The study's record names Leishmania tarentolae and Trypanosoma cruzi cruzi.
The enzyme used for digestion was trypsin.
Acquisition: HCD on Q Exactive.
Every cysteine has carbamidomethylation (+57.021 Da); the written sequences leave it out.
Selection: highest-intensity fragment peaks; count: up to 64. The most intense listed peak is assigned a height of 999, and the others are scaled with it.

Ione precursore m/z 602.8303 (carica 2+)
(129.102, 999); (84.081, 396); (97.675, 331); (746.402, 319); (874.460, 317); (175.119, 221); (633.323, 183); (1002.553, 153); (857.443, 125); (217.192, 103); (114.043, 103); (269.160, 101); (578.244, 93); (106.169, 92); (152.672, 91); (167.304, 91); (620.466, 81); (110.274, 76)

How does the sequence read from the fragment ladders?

With m/z 602.8303 and charge 2+, the precursor has a neutral mass of 1203.646 Da.

y series read C-terminus first; origin at water plus a proton (19.018):
y1 175.119: +156.101 = R
y 633.323: +458.204 = unidentified residues
y 746.402: +113.079 = L/I
y 874.460: +128.058 = Q
y 1002.553: +128.093 = K
Spacing between the final y ion and MH+: 202.10 = a gap consistent with T + T

The steps fix (202.10 Da)KQL(458.204 Da)R, where a mass stands for residues that they leave open. L = Leu or Ile.

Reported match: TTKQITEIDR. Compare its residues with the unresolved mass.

202.10 = TT (calculated 202.095)
458.204 = TEID (calculated 458.201)
Its calculated mass is 1203.646 Da, and the precursor gives 1203.646.

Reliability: 0.99
Assigned peaks: {"imm. K-NH3": 84.08, "y1": 175.12, "y5": 633.32, "y6": 746.40, "y7-NH3": 857.44, "y7": 874.46, "y8": 1002.55}